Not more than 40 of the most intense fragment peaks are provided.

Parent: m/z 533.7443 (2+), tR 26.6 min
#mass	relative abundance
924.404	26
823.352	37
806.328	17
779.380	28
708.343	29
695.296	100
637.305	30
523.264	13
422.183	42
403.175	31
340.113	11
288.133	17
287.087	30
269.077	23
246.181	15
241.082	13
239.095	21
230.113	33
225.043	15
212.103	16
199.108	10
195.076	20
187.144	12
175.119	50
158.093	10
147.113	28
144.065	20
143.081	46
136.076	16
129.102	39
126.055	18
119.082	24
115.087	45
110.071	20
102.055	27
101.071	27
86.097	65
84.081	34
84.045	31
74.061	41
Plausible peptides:
1. AATQC[Carbamidomethyl]LSC[Carbamidomethyl]R (99%)
Modified residues: carbamidomethylation on C5 and carbamidomethylation on C8 | Error: +4.2 ppm | Share of listed intensity explained: 55% | Bond coverage: 5 of 8 | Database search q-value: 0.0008 | Protein's organism: Homo sapiens | Observed mass: 1065.474 Da | Order not fixed by the main ion series: C5-L6, S7-C8
Matched peaks:
* 695.296 = y5
* 86.097 = imm. L/I
* 175.119 = y1
* 143.081 = b2
* 115.087 = a2
* 422.183 = y3
* 74.061 = imm. T
* 823.352 = y6
* 230.113 = internal TQ
* 84.045 = imm. Q-NH3
* 403.175 = y6-H2O(2+)
* 101.071 = imm. Q
* 924.404 = y7
* 806.328 = y6-NH3
* 212.103 = internal TQ-H2O
* 158.093 = y1-NH3

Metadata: Species sampled: Homo sapiens. Ultracentrifugation and iodixanol gradient isolation, RIPA lysis, SDS-PAGE gel run-in, in-gel trypsin digestion, C18 nanoLC 180 min gradient, Q Exactive Plus data-dependent MS/MS. Protease used: trypsin. The mass spectrometer used was Q Exactive Plus, with HCD as the fragmentation method.